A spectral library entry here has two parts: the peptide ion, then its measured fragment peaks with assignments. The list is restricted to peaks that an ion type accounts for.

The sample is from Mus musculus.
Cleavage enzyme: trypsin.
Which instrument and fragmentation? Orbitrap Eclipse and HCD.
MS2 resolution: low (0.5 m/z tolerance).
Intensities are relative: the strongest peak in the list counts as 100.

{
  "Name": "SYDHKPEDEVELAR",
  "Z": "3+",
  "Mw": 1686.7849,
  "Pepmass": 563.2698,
  "mass": [223.13, 251.13, 488.37, 557.54, 587.33, 1057.61, 719.58, 716.48, 593.72, 359.22, 662.00, 542.52, 229.15, 534.47, 831.47, 246.09, 588.41, 529.47],
  "i": [100, 69, 68, 64, 57, 49, 44, 43, 33, 32, 29, 26, 22, 20, 20, 18, 17, 16],
  "annotation": ["a_2", "b_2", "y_4", "parent-H2O+++", "y_5", "y_9", "y_12++", "y_6", "y_10++", "y_3", "y_11++", "b_9-H2O++", "y_2-NH3", "y_13+++", "y_7", "y_2", "y_5 isotope", "y_9++"]
}
ID confidence: 0.99

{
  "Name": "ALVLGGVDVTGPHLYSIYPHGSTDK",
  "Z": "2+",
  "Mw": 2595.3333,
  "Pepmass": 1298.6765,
  "mass": [741.32, 904.42, 284.20, 185.15, 725.40, 507.25, 644.33, 511.37, 1072.03, 824.52, 1017.64, 645.29, 742.17, 1043.55, 887.10, 1074.25, 610.48],
  "i": [100, 46, 41, 34, 25, 22, 19, 18, 16, 11, 11, 10, 9, 9, 8, 8, 8],
  "annotation": ["y_7", "y_8", "b_3", "b_2", "b_8", "y_5", "y_6", "b_6", "y_20++", "b_9", "y_9", "y_6 isotope", "y_7 isotope", "y_19++", "y_16++", "b_21++", "b_7"]
}
ID confidence: 0.99

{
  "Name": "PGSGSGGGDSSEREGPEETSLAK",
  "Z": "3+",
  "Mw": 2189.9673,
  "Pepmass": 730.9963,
  "mass": [1047.49, 1019.01, 975.74, 946.83, 903.43, 218.25, 672.28, 874.77, 725.42, 608.91, 673.40, 931.32, 659.69],
  "i": [100, 78, 54, 40, 33, 33, 28, 22, 17, 14, 13, 13, 12],
  "annotation": ["y_22++", "y_21++", "y_20++", "y_19++", "y_18++", "y_2", "b_9", "y_8", "parent-H2O+++", "y_11++", "b_9 isotope", "b_20++", "b_15++"]
}
ID confidence: 0.99